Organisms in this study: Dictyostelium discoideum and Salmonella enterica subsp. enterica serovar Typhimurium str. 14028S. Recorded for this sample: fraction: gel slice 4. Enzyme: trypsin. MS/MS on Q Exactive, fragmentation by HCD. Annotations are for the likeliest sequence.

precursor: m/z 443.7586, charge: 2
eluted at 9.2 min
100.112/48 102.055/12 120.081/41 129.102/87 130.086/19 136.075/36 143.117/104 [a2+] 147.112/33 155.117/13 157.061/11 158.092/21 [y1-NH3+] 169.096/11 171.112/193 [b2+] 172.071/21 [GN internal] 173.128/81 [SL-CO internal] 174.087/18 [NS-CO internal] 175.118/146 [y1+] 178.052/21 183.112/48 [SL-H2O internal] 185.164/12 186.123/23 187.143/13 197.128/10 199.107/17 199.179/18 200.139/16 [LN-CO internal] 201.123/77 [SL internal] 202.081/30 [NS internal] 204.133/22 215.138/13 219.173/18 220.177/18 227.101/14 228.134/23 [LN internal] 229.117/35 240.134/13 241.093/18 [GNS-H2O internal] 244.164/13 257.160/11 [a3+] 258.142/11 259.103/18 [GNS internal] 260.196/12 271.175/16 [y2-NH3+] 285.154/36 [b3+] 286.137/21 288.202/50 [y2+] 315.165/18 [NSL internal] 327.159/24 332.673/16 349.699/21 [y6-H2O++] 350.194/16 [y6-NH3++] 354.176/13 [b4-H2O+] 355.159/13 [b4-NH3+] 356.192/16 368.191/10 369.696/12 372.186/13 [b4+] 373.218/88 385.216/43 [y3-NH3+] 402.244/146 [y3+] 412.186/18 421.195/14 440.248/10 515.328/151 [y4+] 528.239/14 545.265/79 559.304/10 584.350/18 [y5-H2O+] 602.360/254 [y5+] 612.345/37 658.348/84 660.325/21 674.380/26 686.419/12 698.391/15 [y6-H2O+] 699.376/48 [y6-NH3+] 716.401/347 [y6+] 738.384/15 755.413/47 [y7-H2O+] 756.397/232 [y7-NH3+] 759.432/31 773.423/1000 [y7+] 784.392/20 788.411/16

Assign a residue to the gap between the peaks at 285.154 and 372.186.
Peak-to-peak difference 87.032; matches serine (S), residue mass 87.032.

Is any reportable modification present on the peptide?
None to report.

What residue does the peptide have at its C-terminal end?
R, arginine.

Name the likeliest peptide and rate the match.
IGNSLNLR (confident)